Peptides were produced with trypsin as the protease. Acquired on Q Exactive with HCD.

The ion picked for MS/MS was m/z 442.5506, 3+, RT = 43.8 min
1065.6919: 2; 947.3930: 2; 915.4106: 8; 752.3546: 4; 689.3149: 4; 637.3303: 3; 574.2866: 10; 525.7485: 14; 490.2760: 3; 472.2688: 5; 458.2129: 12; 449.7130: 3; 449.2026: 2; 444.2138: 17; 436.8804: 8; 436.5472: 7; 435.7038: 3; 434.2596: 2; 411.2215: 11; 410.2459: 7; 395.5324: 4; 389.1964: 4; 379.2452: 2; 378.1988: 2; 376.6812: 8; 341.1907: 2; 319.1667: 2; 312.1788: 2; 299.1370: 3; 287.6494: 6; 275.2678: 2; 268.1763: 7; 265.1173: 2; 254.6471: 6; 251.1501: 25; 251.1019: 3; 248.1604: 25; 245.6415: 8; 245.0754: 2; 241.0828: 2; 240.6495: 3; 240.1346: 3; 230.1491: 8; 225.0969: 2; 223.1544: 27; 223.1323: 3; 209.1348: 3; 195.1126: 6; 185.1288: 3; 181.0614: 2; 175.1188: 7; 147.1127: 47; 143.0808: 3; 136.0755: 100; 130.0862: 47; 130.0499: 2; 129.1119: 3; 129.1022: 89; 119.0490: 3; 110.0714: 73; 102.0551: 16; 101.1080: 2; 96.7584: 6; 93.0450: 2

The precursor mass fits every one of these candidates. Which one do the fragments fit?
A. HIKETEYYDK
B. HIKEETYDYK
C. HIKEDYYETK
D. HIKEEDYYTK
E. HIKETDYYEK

It is D, HIKEEDYYTK. b and y ions matched: 5 for A, 8 for B, 6 for C, 16 for D and 7 for E.

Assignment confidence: very strong
Peak identities: {"imm. K": 101.11, "imm. E": 102.06, "imm. H": 110.07, "y1-H2O": 129.10, "y1-NH3": 130.09, "imm. Y": 136.08, "y1": 147.11, "a2": 223.15, "y2-H2O": 230.15, "int ED": 245.08, "b4-H2O^2": 245.64, "y2": 248.16, "b2": 251.15, "b4^2": 254.65, "int YT": 265.12, "y4^2": 287.65, "b5^2": 319.17, "b6^2": 376.68, "b3": 379.25, "y3": 411.22, "p-H2O^3": 436.55, "p-H2O^3 isotope": 436.88, "b7^2": 458.21, "b4-H2O": 490.28, "y4": 574.29, "b5": 637.33, "y5": 689.31, "b6": 752.35, "b7": 915.41, "y7": 947.39}